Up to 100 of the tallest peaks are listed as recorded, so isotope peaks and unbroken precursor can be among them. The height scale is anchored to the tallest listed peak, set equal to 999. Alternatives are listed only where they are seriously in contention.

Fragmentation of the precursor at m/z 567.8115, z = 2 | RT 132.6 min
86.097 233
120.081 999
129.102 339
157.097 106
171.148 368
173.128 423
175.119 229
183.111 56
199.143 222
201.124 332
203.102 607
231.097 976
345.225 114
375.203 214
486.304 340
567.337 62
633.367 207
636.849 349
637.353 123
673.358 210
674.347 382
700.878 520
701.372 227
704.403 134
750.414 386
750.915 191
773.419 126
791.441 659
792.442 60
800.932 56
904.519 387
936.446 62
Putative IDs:
  TELSAFPITR [almost certain, 99%]
Mods: none; Formula: C51H83N13O16; Cleavages seen: 6 of 9; Protein: Glutathione S-transferase family protein (PP_4104, Q88FJ1); Precursor neutral mass: 1133.608 Da; Stretches of unproven order: T1-E2, P7-T9
Matched peaks:
86.097  imm. L/I
120.081  imm. F
173.128  LS-CO internal
175.119  y1
183.111  LS-H2O internal
201.124  LS internal
203.102  a2
231.097  b2
486.304  y4
633.367  y5
704.403  y6
773.419  y7-H2O
791.441  y7
792.442  y7 isotope
904.519  y8

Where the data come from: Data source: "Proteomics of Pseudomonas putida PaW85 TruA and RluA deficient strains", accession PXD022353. The sample was taken from Pseudomonas putida KT2440. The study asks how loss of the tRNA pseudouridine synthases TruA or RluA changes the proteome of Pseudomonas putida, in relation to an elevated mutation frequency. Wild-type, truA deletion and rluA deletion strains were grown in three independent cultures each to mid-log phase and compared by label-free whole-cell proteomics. Conditions of this sample: strain: PaW85 (KT2440 isogenic); material: whole cells; genotype: wild type; medium: M9 glucose + casamino acids; time: mid-log phase. Enzymatic digestion was performed using trypsin. Acquisition was done on LTQ Orbitrap XL.